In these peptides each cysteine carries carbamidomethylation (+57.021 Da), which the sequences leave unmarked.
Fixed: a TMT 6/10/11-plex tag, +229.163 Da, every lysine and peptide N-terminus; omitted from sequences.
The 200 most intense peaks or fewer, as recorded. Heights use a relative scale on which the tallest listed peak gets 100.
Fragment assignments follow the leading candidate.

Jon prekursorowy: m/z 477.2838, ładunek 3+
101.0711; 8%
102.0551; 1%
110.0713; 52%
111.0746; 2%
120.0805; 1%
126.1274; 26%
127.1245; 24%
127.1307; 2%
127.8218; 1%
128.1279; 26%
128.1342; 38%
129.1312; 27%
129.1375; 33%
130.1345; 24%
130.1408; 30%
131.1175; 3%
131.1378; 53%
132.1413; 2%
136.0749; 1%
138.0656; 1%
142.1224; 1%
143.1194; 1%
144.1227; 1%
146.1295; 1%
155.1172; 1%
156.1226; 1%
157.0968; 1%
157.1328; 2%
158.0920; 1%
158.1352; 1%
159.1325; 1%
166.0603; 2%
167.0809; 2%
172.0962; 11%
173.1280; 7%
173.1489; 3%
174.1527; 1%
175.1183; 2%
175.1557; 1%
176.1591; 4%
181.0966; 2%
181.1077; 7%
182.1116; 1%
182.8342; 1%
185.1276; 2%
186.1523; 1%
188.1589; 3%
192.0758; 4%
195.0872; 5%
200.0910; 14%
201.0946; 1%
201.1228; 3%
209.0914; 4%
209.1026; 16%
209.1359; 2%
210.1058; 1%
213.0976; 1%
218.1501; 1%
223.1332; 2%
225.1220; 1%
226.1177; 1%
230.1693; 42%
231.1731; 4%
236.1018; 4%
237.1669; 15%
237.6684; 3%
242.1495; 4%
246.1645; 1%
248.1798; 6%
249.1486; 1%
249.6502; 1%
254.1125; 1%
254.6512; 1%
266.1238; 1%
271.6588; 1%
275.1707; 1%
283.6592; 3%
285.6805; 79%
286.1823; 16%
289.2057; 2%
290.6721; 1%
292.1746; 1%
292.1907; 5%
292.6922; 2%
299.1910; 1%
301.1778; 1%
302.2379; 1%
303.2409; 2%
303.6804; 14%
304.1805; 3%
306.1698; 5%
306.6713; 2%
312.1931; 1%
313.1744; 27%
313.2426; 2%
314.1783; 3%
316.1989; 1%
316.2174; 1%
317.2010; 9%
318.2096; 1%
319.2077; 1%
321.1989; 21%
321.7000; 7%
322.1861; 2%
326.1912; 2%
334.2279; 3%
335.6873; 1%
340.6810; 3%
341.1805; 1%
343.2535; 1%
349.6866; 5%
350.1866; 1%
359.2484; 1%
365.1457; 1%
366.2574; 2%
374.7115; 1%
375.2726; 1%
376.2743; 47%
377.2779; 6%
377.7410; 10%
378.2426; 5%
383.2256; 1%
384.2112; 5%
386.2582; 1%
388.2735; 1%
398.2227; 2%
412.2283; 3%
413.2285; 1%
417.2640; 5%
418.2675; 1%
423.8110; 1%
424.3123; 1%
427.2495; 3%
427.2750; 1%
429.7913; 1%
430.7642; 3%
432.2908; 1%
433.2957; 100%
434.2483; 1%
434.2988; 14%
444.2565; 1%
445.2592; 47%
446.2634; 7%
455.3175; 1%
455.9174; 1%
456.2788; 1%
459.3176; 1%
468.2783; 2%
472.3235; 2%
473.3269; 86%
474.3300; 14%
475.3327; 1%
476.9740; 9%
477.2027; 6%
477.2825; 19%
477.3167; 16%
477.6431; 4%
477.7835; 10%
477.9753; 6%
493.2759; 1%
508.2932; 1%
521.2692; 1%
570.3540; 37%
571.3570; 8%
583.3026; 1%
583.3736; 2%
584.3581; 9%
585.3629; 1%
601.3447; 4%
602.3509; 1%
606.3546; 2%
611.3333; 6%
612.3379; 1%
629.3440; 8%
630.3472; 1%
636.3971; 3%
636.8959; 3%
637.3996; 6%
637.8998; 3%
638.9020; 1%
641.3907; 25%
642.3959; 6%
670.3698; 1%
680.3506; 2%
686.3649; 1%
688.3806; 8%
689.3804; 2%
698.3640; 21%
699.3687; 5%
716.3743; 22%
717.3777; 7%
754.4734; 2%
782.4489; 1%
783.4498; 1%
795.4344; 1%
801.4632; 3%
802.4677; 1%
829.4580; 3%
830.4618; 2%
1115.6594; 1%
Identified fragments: Imm-Q 101.0711, reporter ion 126.1274, reporter ion 127.1245, reporter ion 127.1307, reporter ion 128.1279, reporter ion 128.1342, reporter ion 129.1312, reporter ion 129.1375, reporter ion 130.1345, reporter ion 130.1408, reporter ion 131.1378, reporter ion isotope 132.1413, cleaved tag 230.1693, cleaved tag isotope 231.1731, y2++ 237.1669, y2++ isotope 237.6684, a1 289.2057, b1 317.2010, y1-NH3 359.2484, y1 376.2743, y1 isotope 377.2779, a2 417.2640, a2 isotope 418.2675, b2-H2O 427.2495, b2 445.2592, b2 isotope 446.2634, y2-H2O 455.3175, y2 473.3269, y2 isotope 474.3300, y2 2nd isotope 475.3327, precursor+++ 477.2825, y3-H2O 583.3736, y3-NH3 584.3581, y3-NH3 isotope 585.3629, a4 601.3447, a4 isotope 602.3509, b4-H2O 611.3333, b4-H2O isotope 612.3379, b4 629.3440, b4 isotope 630.3472, a5 688.3806, a5 isotope 689.3804, b5-H2O 698.3640, b5-H2O isotope 699.3687, b5 716.3743, b5 isotope 717.3777, a6 801.4632, a6 isotope 802.4677, b6 829.4580, b6 isotope 830.4618
Suggested sequence: SQPSSLQPK
Probability: 99%
Elemental formula: C57[13C]8H110N14[15N]2O19 | Precursor error: -3.2 ppm | Bond coverage: 7 of 8 | Species: Mus musculus | Observed mass: 1428.830 Da | Order taken from the database: P3-S4

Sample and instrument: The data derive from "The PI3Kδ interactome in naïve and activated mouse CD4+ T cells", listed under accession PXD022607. Species: Mus musculus. The sample: material: CD4+ T cell blasts; extract: streptavidin affinity purification; mixed: p110δ-AviTag vs control pull-down, unstimulated vs TCR-stimulated. Proteins were cut into peptides with trypsin. Mass spectrometer Q Exactive Plus, fragmentation HCD.